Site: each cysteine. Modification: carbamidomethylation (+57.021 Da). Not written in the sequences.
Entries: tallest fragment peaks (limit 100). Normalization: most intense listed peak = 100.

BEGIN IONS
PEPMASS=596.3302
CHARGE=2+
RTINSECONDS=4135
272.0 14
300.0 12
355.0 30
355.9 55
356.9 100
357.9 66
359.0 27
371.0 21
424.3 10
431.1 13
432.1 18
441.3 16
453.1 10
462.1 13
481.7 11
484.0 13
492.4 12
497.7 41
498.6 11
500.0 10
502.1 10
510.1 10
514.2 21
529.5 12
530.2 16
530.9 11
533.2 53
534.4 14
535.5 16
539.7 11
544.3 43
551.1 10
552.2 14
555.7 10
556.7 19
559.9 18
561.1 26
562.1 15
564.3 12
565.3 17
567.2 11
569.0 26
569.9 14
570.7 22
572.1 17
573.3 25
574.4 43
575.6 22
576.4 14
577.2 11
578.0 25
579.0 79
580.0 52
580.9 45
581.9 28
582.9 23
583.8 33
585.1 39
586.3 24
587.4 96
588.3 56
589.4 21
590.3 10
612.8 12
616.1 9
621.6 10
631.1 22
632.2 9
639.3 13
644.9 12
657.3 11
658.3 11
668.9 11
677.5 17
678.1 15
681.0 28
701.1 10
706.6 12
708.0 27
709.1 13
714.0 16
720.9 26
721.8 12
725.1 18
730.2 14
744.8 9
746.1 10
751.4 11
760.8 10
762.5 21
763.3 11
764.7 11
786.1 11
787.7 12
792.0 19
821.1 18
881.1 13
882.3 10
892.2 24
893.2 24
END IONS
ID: WLALFVEGTR
Confidence: 0.85
Molecular formula: C57H86N14O14
Calculated monoisotopic mass: 1190.6448 Da
Precursor mass error: +0.9 ppm
Bond coverage: 5 of 9
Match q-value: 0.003
Observed mass: 1190.646 Da
Residues whose order the peaks leave open: W1-L2, E7-R10
Annotation: [(462.1, "y4"), (561.1, "y5"), (708.0, "y6"), (355.0, "y6++"), (821.1, "y7"), (892.2, "y8"), (300.0, "b2"), (371.0, "b3"), (484.0, "b4"), (631.1, "b5"), (730.2, "b6"), (272.0, "a2"), (587.4, "precursor-H2O++"), (632.2, "b5 iso1"), (709.1, "y6 iso1")]

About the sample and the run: The protease used was trypsin. Fragmentation was done with CID. Expect fragment mass errors of up to 0.5 m/z.